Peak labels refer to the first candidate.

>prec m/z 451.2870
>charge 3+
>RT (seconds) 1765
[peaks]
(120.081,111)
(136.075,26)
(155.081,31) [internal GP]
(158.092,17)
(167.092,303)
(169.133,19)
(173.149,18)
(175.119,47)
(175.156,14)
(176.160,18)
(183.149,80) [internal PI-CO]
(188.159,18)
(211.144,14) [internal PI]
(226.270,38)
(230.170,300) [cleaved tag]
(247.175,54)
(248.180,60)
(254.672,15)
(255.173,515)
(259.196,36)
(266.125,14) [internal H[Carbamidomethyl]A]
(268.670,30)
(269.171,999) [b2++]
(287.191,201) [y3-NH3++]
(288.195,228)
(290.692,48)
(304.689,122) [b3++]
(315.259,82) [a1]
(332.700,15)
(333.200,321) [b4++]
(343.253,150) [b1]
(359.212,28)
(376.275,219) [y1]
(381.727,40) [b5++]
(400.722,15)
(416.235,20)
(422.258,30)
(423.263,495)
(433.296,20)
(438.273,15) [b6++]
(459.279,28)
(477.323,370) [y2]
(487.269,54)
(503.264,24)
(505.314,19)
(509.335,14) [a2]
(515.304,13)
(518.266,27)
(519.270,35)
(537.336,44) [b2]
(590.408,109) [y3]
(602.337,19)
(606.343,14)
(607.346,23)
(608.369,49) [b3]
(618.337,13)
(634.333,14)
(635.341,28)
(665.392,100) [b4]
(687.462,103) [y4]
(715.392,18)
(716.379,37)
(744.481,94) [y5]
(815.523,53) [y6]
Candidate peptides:
1. [TMT6plex]-IH[Carbamidomethyl]AGPITK[TMT6plex] [0.90]
Precursor error: +0.2 ppm | Matched intensity: 58% | Cleavages seen: 7 of 7 | Organism: Homo sapiens | Precursor neutral mass: 1350.839 Da | Stretches of unproven order: none

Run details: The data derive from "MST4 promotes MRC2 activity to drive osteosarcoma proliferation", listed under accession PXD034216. The material is from Homo sapiens. Conditions of this sample: strain: SaOS-2; material: osteosarcoma cells; tmt mix: MST4 overexpression and empty vector control, three replicates each. Cleavage enzyme: trypsin. Setup: Orbitrap Fusion, HCD.